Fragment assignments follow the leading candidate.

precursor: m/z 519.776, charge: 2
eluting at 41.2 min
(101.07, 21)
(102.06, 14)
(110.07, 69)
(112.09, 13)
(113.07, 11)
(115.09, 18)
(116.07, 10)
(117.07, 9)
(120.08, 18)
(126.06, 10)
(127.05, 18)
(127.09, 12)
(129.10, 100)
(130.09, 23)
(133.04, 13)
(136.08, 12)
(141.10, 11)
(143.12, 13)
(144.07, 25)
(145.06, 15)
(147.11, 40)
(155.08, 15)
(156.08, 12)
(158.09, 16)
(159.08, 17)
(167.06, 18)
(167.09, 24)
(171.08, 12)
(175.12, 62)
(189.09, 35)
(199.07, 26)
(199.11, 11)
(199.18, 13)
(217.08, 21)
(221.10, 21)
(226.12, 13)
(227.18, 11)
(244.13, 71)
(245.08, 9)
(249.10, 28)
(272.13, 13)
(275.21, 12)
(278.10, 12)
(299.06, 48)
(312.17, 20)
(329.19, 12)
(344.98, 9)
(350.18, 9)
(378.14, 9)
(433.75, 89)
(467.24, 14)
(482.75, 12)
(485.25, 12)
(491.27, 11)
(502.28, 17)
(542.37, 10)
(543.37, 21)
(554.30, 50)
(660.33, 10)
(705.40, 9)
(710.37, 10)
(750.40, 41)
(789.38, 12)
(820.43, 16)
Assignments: 175.12 y1 +R | 329.19 y3 +PG | 554.30 y5 +PQ | 433.75 y8++ +VGR | 272.13 b2 +[Carbamidomethyl]-DV | 485.25 b4 +GR | 710.37 b6 +PQ | 158.09 y1-NH3 | 312.17 y3-NH3 | 750.40 y7-NH3 | 467.24 b4-H2O | 145.06 a1 | 244.13 a2 | 101.07 imm(Q) | 112.09 imm(R-NH3)
ID: [Carbamidomethyl]-DVGRPQPGR, probability 65%; alternatively D[Carbamidomethyl]VGRPQPGR, probability 25%
These differ only in where the modification sits.
Observed mass: 1037.537 Da

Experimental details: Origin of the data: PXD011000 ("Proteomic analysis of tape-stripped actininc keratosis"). Source species: Homo sapiens. The protease used was trypsin. These are HCD spectra acquired on Q Exactive.